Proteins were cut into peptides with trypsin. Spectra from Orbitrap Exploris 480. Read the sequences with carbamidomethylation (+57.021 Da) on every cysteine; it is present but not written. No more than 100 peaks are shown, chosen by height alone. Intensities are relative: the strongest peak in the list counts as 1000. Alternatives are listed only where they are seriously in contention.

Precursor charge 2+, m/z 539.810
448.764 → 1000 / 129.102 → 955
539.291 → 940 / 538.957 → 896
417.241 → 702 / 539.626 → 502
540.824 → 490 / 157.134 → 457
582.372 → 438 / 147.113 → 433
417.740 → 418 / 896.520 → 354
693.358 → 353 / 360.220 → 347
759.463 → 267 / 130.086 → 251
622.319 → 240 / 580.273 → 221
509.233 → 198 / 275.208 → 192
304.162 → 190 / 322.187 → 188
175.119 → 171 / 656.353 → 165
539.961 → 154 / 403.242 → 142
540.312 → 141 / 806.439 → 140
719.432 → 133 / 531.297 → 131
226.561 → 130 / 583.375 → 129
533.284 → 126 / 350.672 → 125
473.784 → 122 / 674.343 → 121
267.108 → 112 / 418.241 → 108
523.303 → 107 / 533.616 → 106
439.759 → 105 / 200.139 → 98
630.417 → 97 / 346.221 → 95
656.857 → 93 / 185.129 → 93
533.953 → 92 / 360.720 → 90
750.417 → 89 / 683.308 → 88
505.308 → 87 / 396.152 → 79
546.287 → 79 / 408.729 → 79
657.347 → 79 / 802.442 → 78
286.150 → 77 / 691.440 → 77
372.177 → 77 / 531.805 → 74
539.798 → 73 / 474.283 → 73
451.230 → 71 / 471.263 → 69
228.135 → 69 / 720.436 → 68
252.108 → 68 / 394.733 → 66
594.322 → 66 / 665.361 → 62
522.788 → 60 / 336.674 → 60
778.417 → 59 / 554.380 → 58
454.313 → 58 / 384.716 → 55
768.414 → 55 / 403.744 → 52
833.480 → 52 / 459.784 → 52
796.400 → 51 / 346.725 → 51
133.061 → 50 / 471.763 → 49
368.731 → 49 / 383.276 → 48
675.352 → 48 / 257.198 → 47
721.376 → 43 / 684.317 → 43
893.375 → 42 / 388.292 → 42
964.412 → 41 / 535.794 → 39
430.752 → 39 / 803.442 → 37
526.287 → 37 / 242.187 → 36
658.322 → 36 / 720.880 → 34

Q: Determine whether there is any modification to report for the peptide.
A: No, nothing to report.

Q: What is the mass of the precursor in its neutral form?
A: 1077.605 Da; that is (m/z − 1.00728) times 2.

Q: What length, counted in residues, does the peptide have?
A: 9 residues long.

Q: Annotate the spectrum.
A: 133.061 y1, 383.276 b3, 454.313 b4, 582.372 b5, 719.432 b6, 360.220 b6++, 833.480 b7, 417.241 b7++, 473.784 b8++, 228.135 y2-H2O, 408.729 b7-NH3++, 554.380 a5, 691.440 a6, 531.297 parent-NH3++, 360.720 b6++ isotope, 417.740 b7++ isotope, 418.241 b7++ 2nd isotope, 474.283 b8++ isotope, 583.375 b5 isotope, 720.436 b6 isotope

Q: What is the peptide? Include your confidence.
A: RIIAQHNLN (confident)

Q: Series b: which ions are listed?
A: b3, b4, b5, b6, b7 and b8.

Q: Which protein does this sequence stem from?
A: Fructose-1,6-bisphosphatase (Ferpe_1596, H9UDR2), residues 306 to 314.